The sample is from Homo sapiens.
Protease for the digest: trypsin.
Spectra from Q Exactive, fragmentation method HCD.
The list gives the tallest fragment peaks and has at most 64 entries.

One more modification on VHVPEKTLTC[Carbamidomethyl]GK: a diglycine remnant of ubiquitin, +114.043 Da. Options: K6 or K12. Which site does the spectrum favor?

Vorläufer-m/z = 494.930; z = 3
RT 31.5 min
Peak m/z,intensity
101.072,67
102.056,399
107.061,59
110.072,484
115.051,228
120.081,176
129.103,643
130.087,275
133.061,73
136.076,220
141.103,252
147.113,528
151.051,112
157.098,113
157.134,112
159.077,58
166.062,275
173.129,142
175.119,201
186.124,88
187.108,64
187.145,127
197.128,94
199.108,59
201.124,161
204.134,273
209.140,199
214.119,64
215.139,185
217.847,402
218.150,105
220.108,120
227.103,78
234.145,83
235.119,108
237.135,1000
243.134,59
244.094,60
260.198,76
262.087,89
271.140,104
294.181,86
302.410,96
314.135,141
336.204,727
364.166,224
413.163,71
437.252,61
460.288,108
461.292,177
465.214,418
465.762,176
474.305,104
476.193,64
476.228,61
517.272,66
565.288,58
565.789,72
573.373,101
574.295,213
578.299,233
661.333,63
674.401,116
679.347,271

The site is K6, that is, VHVPEK[GG]TLTC[Carbamidomethyl]GK. Compatible with y1 at 147.113, y2 at 204.134 and y4 at 465.214: K6. Not compatible: K12.

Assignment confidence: firm
Fragment assignments: 147.113 y1 | 204.134 y2 | 364.166 y3 | 465.214 y4 | 578.299 y5 | 679.347 y6 | 574.295 y9++ | 237.135 b2 | 336.204 b3 | 129.103 y1-H2O | 130.087 y1-NH3 | 186.124 y2-H2O | 187.108 y2-NH3 | 661.333 y6-H2O | 565.288 y9-H2O++ | 209.140 a2 | 187.145 internal TL-CO | 197.128 internal VP | 199.108 internal PE-CO | 215.139 internal TL | 227.103 internal PE | 262.087 internal TC[Carbamidomethyl] | 102.056 E immonium | 110.072 H immonium | 565.789 y9-H2O++ isotope